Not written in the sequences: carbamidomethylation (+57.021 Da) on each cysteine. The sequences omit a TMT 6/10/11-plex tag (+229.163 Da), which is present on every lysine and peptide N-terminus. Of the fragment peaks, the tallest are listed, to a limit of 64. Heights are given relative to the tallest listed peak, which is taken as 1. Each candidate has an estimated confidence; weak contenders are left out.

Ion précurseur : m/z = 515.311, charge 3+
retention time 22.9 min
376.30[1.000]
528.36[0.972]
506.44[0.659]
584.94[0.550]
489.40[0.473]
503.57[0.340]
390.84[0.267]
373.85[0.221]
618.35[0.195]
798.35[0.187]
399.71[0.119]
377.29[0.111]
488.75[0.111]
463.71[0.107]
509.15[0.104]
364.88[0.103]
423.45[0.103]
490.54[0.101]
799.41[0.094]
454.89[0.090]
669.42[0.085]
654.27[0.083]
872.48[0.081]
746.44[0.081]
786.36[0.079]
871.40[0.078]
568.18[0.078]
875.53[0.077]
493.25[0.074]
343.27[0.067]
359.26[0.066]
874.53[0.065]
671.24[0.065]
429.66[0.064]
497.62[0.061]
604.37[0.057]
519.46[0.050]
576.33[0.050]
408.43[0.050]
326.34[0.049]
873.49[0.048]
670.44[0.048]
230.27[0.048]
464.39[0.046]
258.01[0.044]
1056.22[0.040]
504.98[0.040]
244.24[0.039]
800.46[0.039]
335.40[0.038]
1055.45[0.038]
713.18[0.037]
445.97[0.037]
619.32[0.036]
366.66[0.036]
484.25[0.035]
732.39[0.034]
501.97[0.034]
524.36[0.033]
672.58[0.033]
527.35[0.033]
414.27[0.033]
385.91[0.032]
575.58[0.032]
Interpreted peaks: y(1) 376.30; b(7) 2+ 528.36; b(8) 2+ 584.94; y(2) 489.40; b(5)-H2O 2+ 390.84; y(4) 2+ 373.85; y(3) 618.35; b(5) 798.35; b(5) 2+ 399.71; y(1) iso1 377.29; y(6) 2+ 488.75; b(6) 2+ 463.71; y(4)-H2O 2+ 364.88; y(2) iso1 490.54; b(5) iso1 799.41; b(6)-H2O 2+ 454.89; b(4) 669.42; y(4) 746.44; y(5) 875.53; b(1) 343.27; y(1)-NH3 359.26; b(4) iso1 670.44; b(4) 2+ 335.40; b(7) 1055.45; y(3) iso1 619.32
Match: LPQTEQELK (99%)
From protein: Structural maintenance of chromosomes protein 4 (SMC4, Q9NTJ3) | Location: 548-556 | Taxon: Homo sapiens | Precursor neutral mass: 1542.911 Da | Order not shown by the fragments: P2-Q3

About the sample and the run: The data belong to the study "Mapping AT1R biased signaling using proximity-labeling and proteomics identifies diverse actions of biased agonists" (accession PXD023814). Taxon: Homo sapiens. The sample: material: cells (streptavidin-enriched proximity-labeled proteins); genotype: doxycycline-inducible AT1R-APEX overexpression; extract: biotin-streptavidin enrichment; method: TMT multiplexed labeling, Orbitrap. The digestion used trypsin. The fragments were produced by CID. Fragment m/z values are accurate only to about 0.5.